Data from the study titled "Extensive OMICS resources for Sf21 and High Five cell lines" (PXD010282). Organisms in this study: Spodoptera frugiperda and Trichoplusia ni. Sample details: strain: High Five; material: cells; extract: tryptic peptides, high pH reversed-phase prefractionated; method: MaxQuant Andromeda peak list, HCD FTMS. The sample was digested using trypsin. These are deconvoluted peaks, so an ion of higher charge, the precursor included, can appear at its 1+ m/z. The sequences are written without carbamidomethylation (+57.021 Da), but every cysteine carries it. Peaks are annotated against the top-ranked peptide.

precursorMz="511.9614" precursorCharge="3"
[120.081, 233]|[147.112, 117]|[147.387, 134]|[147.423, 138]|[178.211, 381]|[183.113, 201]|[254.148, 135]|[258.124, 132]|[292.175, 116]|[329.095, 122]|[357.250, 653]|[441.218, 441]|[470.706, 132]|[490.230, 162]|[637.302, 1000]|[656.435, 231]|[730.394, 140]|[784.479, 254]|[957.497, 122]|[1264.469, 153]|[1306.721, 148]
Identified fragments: 147.112 -> y1 +K, 357.250 -> y3 +PI, 656.435 -> y6 +SVL, 784.479 -> y7 +Q, 490.230 -> b4, 637.302 -> b5 +F, 258.124 -> b2-H2O, 120.081 -> imm(F)
Peptide matches:
1) KM(ox)VDFIQSVLPIK - secure, 99%
Modifications: oxidation on M2 | Formula: C71H120N16O19S | Monoisotopic mass: 1532.8636 Da | Error: -0.8 ppm | Matched intensity: 54% | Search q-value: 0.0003 | Measured neutral mass: 1532.862 Da | Order not shown by the fragments: K1-D4, S8-L10, P11-I12